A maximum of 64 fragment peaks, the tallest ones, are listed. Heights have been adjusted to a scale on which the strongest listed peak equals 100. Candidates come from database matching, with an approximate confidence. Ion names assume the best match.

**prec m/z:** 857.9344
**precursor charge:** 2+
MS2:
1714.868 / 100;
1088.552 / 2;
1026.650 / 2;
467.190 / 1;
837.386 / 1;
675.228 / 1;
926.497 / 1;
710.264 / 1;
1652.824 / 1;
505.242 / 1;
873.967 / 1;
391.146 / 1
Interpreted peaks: -
Putative peptide: unknown
Precursor neutral mass: 1713.854 Da

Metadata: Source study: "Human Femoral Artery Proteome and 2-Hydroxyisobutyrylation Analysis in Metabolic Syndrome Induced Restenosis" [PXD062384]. The sample derives from Homo sapiens. Proteolysis was carried out with trypsin. MS instrument: timsTOF Pro. Charge deconvolution was applied to those fragments whose charge was readable.